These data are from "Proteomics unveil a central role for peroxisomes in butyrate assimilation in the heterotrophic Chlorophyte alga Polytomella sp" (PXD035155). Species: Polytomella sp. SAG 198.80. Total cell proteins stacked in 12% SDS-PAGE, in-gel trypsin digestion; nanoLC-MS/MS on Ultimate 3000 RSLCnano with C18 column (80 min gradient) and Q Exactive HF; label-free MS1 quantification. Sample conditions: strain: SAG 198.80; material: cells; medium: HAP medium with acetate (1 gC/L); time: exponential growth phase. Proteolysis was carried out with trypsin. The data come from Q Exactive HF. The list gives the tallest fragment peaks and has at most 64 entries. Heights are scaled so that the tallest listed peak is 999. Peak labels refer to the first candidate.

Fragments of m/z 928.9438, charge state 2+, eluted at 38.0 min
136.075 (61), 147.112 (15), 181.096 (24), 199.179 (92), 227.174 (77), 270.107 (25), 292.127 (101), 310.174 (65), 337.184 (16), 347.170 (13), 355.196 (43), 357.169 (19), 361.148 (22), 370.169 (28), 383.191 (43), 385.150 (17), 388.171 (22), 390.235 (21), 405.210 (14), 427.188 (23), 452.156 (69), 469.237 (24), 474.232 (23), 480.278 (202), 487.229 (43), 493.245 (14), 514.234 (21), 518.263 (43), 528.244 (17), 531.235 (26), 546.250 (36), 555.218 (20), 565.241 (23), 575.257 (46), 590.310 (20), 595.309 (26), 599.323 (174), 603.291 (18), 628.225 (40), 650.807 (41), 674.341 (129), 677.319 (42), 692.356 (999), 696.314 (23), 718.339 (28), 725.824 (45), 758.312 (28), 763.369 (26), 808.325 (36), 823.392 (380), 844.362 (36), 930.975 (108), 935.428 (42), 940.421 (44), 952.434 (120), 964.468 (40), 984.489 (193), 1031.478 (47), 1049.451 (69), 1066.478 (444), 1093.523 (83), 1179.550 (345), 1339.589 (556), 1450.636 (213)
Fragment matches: immonium Y = 136.075, y1+ = 147.112, a2+ = 199.179, b2+ = 227.174, internal PDG = 270.107, internal YQ = 292.127, y2+ = 310.174, internal PDGL = 383.191, b3+ = 390.235, internal IYQ = 405.210, internal YQC[+57.0215] = 452.156, y4+ = 480.278, internal PDGLY = 546.250, internal IYQC[+57.0215] = 565.241, y5+ = 595.309, y6-H2O+ = 674.341, y6+ = 692.356, y12-NH3++ = 725.824, y7+ = 823.392, y8+ = 952.434, y9-NH3+ = 1049.451, y9+ = 1066.478, y10+ = 1179.550, y11+ = 1339.589, y12-NH3+ = 1450.636
What it could be:
1. IIYQC[+57.0215]LNEMPDGLYK (firm, 99%)
Monoisotopic mass: 1855.8848 Da
Matched intensity: 73%
Cleavages seen: 12 of 14
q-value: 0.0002
Protein: NADH dehydrogenase subunit 7 (PPAR00522_LOCUS17331, A0A7S0VKR5)
Residues: 340-354
Order not fixed by the main ion series: G12-L13